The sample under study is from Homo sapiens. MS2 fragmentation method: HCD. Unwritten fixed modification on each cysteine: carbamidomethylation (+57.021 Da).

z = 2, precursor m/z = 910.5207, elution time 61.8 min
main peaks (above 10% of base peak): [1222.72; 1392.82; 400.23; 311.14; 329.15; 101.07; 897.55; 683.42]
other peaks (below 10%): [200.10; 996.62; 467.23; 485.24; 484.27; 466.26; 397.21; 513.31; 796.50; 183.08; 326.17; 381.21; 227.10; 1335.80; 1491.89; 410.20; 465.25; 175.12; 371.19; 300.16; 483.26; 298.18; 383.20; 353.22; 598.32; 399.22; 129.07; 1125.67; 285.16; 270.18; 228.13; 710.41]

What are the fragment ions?
101.07 imm. Q, 129.07 int(GA), 175.12 y1, 183.08 b2-H2O, 200.10 int(AQ), 227.10 int(PE), 228.13 int(QV), 270.18 int(VGL), 285.16 int(QVG), 311.14 b3-H2O, 326.17 int(PEV), 329.15 b3, 383.20 y4-NH3, 397.21 int(GLPE), 400.23 y4, 410.20 b4-H2O, 467.23 b5-H2O, 485.24 b5, 513.31 y5, 598.32 b6, 683.42 y7, 796.50 y8, 897.55 y9, 996.62 y10, 1125.67 y11, 1222.72 y12, 1335.80 y13, 1392.82 y14, 1491.89 y15

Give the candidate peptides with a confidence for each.
EAQVGLPEVTLGLLPGAR, 99%

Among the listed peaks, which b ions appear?
b3, b5 and b6.